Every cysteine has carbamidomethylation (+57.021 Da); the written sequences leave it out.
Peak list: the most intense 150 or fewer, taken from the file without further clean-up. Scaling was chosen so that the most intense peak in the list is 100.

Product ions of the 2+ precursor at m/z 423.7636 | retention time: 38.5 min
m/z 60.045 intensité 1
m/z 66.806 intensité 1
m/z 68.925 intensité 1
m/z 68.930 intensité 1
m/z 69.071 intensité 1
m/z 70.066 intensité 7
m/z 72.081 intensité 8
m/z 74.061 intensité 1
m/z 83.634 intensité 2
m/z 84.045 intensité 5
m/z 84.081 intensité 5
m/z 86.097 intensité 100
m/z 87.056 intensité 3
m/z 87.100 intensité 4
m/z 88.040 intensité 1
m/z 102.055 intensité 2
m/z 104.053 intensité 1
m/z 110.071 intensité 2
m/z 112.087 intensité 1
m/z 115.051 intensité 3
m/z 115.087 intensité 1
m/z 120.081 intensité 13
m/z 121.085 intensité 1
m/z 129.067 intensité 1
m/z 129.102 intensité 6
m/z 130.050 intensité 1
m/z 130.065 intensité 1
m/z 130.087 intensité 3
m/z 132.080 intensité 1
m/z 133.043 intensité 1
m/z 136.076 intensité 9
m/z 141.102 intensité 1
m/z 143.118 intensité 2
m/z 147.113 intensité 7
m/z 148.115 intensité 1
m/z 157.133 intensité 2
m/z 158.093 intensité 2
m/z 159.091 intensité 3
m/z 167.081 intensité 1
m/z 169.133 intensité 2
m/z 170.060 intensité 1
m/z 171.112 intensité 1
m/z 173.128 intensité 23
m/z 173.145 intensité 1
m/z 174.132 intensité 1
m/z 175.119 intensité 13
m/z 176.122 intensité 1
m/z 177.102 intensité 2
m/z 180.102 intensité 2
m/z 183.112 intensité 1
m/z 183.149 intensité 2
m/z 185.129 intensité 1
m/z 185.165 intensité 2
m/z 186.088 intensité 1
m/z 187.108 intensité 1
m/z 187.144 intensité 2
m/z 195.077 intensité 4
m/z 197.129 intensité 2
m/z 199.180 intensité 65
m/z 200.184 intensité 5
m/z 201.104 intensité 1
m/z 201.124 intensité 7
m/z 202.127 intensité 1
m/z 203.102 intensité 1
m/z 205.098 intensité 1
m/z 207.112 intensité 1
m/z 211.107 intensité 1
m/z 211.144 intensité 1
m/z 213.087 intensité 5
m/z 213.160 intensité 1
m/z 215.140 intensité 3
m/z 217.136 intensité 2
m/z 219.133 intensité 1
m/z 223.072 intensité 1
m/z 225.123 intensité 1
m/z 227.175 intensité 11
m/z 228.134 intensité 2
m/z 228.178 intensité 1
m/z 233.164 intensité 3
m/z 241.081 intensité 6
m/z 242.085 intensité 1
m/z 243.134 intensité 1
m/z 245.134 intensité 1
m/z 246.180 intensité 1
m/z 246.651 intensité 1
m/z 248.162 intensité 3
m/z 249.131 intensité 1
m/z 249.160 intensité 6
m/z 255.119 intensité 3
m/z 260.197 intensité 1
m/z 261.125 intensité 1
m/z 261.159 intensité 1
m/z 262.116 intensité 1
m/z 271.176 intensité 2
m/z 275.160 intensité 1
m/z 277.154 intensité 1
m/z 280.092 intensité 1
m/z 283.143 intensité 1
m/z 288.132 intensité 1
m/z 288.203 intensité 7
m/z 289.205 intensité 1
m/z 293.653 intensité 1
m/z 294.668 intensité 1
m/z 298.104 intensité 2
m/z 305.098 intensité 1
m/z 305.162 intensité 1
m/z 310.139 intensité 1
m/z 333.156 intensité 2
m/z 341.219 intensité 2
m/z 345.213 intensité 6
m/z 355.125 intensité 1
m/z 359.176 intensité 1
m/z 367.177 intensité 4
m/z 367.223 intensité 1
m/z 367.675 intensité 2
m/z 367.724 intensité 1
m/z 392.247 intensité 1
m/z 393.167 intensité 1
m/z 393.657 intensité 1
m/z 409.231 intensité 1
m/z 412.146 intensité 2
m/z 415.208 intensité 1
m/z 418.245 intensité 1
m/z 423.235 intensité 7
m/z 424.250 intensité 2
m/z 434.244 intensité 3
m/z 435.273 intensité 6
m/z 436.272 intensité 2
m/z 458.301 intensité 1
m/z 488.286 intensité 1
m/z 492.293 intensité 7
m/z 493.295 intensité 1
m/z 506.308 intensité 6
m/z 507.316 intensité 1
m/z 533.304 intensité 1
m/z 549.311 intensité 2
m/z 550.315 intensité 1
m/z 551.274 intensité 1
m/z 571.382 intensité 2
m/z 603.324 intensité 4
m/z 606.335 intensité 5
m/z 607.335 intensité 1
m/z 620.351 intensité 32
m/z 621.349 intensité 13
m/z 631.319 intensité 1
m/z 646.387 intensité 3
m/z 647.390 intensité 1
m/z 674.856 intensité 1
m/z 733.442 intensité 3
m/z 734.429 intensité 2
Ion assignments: immonium L/I at 86.097, a2 at 199.180, y5 at 620.351, immonium F at 120.081, y1 at 175.119, y5 isotope at 621.349, b2 at 227.175, y2 at 288.203, y4 at 506.308, y3 at 435.273, a2 isotope at 200.184, y5-NH3 at 603.324, immonium L/I isotope at 87.100, internal FL-CO at 233.164, immonium N at 87.056, y6 at 733.442, internal IN at 228.134, b3 at 341.219, y2-NH3 at 271.176, internal NAF at 333.156, y1-NH3 at 158.093, y4 isotope at 507.316, internal FL at 261.159, immonium F isotope at 121.085, y3-NH3 at 418.245, internal NA at 186.088, immonium R-NH3 at 112.087, b2 isotope at 228.178, y2 isotope at 289.205, y6 2+ at 367.223, y1 isotope at 176.122
Call: LINAFLR
Est. probability: 99%
Alternatives: none
Molecular formula: C40H67N11O9
Mass error: +0.4 ppm
Share of listed intensity explained: 56%
Backbone bonds with an ion: 6 of 6
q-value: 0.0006
Protein: Phosphoacetylglucosamine mutase (PSYICH_LOCUS7541, A0A9P0CVJ6)
Organism: Psylliodes chrysocephalus
Measured neutral mass: 845.513 Da
Residues whose order the peaks leave open: none

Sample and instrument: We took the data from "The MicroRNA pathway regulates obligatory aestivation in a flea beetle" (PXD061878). Taxon: Psylliodes chrysocephalus. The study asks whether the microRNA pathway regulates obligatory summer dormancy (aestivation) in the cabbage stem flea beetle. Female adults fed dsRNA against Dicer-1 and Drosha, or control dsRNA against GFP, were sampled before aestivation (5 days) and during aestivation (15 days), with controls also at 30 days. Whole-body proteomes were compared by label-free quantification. Whole bodies of four females pooled, urea/thiourea extraction, chloroform/methanol precipitation, trypsin digestion in RapiGest, C18 StageTip cleanup; nano-LC reversed phase on Q Exactive HF, data-dependent top-10 HCD, label-free quantification in MaxQuant. Digestion protease: trypsin. Fragmentation by HCD.